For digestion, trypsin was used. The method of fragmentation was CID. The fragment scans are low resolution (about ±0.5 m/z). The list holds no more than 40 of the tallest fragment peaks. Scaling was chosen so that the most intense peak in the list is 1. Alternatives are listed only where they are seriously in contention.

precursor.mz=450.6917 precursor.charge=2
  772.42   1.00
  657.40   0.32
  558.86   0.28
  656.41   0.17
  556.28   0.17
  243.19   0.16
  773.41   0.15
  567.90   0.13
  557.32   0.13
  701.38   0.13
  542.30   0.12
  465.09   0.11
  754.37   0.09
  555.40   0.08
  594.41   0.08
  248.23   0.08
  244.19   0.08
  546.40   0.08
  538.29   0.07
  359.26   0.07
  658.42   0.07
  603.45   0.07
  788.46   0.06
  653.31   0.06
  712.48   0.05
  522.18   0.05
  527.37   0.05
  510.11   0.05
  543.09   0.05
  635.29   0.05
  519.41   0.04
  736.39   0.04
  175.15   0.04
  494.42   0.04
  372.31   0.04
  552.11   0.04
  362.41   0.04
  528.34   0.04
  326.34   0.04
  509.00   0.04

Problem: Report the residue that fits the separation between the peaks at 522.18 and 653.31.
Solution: Between the peaks lies a gap of 131.13, matching methionine (M), for which the residue mass is 131.04.

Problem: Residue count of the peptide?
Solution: Residues: 8.

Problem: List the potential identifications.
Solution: GADDYMTK (confidence 0.99)

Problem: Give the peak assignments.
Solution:
244.19: b3
248.23: y2
359.26: b4
522.18: b5
542.30: y4
635.29: b6-H2O
653.31: b6
657.40: y5
658.42: y5 iso1
736.39: b7-H2O
754.37: b7
772.42: y6
773.41: y6 iso1

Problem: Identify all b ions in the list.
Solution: b3, b4, b5, b6 and b7.

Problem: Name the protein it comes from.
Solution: DNA-binding response regulator (B9G79_13520, A0A1Z3NDK5, Bdellovibrio bacteriovorus), residues 90 to 97.

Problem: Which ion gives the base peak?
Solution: The peak at m/z 772.42 is the ion y6, which here means the last 6 residues (DDYMTK), charge 1+.

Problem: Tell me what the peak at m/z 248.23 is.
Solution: At m/z 248.23: y2, corresponding to the last 2 residues (TK), charge 1+.